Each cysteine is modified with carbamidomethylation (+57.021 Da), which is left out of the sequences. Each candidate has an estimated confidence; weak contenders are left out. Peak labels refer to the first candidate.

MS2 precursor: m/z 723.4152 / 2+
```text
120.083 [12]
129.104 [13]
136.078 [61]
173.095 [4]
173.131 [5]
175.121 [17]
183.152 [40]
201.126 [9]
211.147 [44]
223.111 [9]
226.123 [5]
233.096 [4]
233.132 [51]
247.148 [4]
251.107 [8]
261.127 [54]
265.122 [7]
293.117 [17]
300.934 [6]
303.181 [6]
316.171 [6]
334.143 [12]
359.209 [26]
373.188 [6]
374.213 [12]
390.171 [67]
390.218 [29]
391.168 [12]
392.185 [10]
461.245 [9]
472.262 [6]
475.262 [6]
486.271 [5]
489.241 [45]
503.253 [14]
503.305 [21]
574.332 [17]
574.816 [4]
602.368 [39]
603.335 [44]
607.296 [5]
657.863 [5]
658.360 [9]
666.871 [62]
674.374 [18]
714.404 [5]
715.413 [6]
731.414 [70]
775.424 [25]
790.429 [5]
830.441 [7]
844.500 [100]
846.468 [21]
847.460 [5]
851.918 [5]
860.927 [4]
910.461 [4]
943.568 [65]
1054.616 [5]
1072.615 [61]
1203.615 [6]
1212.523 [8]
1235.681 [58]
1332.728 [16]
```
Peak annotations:
175.121,y_1
303.181,y_2
390.218,y_3
503.305,y_4
602.368,y_5
731.414,y_6
844.500,y_7
943.568,y_8
1072.615,y_9
1235.681,y_10
1332.728,y_11
666.871,y_11²⁺
211.147,b_2
374.213,b_3
503.253,b_4
715.413,b_6
373.188,y_3-NH3
486.271,y_4-NH3
657.863,y_11-H2O²⁺
658.360,y_11-NH3²⁺
183.152,a_2
475.262,a_4
714.404,parent-H2O²⁺
173.131,int(IS-CO)
201.126,int(IS)
233.132,int(PY-CO)
261.127,int(PY)
265.122,int(YE-CO)
293.117,int(YE)
390.171,int(PYE)
392.185,int(YEV)
489.241,int(PYEV)
136.078,imm. Y
Best hit: IPYEVLEVISQR
Confidence in the match: very strong, 99%
Mods: none | Molecular formula: C66H108N16O20 | Calculated monoisotopic mass: 1444.7926 Da | Precursor mass error: +16.1 ppm | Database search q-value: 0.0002 | Organism: Brochothrix thermosphacta | Measured neutral mass: 1444.816 Da

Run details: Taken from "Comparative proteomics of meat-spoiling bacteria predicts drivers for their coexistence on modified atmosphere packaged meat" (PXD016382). Recorded for this sample: material: bacterial cells; medium: meat simulation medium; time: exponential growth phase. Proteins were subjected to digestion with trypsin. Tandem mass spectra were obtained on Q Exactive HF-X by means of HCD fragmentation.